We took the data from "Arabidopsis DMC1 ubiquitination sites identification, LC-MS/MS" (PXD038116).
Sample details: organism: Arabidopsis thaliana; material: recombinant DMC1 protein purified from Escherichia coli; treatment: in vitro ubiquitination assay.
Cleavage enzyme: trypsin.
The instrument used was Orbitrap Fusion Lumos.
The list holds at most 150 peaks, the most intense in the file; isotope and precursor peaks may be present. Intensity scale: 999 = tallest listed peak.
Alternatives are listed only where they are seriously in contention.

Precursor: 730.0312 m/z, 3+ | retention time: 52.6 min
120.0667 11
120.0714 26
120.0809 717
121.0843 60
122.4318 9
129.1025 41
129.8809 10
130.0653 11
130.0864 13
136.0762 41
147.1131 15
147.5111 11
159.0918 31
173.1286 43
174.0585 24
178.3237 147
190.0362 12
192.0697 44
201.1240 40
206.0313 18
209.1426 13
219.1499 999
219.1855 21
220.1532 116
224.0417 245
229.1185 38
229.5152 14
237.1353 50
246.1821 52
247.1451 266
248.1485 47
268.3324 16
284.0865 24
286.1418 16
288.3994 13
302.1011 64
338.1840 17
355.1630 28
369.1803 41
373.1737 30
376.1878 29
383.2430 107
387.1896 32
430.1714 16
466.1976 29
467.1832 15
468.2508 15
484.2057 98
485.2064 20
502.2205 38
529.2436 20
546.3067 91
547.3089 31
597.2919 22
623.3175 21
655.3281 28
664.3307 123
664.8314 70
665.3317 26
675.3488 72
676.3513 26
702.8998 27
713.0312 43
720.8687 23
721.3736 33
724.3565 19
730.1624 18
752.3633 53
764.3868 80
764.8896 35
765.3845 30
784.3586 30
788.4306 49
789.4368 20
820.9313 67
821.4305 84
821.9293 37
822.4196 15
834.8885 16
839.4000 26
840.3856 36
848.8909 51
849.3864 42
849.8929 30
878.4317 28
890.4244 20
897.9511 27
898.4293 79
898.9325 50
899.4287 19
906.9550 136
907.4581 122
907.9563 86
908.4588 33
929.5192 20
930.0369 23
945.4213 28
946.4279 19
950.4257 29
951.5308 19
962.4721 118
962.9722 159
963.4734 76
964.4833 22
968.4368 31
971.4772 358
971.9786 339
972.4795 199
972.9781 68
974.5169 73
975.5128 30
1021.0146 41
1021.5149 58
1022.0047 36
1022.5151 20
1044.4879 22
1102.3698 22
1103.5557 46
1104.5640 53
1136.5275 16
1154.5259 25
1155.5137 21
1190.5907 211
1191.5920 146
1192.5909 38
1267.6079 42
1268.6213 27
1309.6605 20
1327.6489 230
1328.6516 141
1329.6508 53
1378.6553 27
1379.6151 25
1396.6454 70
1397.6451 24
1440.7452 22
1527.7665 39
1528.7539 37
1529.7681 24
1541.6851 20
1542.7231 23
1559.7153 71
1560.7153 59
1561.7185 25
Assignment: FVEGDISIHSEWIEYHVK
Probability: 0.99
Alternative assignments: nothing close
Monoisotopic mass: 2187.0637 Da
Matched intensity: 76%
Backbone bonds with an ion: 17 of 17
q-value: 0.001
Precursor neutral mass: 2187.072 Da
Cleavage: one end was not made by the enzyme
Residues whose order the peaks leave open: none
Peak labels:
imm F: 120.0809
imm F iso1: 121.0843
y1-H2O: 129.1025
y1-NH3: 130.0864
imm Y: 136.0762
y1: 147.1131
imm W: 159.0918
IS-CO internal: 173.1286
IS internal: 201.1240
HV-CO internal: 209.1426
a2: 219.1499
a2 iso1: 220.1532
VE internal: 229.1185
HV internal: 237.1353
y2: 246.1821
b2: 247.1451
b2 iso1: 248.1485
EGD-H2O internal: 284.0865
VEG internal: 286.1418
EGD internal: 302.1011
SIH internal: 338.1840
GDIS internal: 373.1737
b3: 376.1878
y3: 383.2430
EYH internal: 430.1714
EYHV internal: 529.2436
y4: 546.3067
y4 iso1: 547.3089
y10-H2O++: 655.3281
y10++: 664.3307
y10++ iso1: 664.8314
y10++ iso2: 665.3317
y5: 675.3488
y5 iso1: 676.3513
y11++: 720.8687
y11++ iso1: 721.3736
p-NH3+++: 724.3565
y12++: 764.3868
y12++ iso1: 764.8896
y12++ iso2: 765.3845
y6: 788.4306
y6 iso1: 789.4368
y13++: 820.9313
y13++ iso1: 821.4305
y13++ iso2: 821.9293
y14++: 878.4317
y15-H2O++: 897.9511
y15-NH3++: 898.4293
y15-NH3++ iso1: 898.9325
y15-NH3++ iso2: 899.4287
y15++: 906.9550
y15++ iso1: 907.4581
y15++ iso2: 907.9563
y15++ iso3: 908.4588
y16-H2O++: 962.4721
y16-NH3++: 962.9722
y16-NH3++ iso1: 963.4734
y16++: 971.4772
y16++ iso1: 971.9786
y16++ iso2: 972.4795
y16++ iso3: 972.9781
y7: 974.5169
y7 iso1: 975.5128
y17++: 1021.0146
y17++ iso1: 1021.5149
y8: 1103.5557
y8 iso1: 1104.5640
y9: 1190.5907
y9 iso1: 1191.5920
y9 iso2: 1192.5909
y10: 1327.6489
y10 iso1: 1328.6516
y10 iso2: 1329.6508
y11: 1440.7452
y12: 1527.7665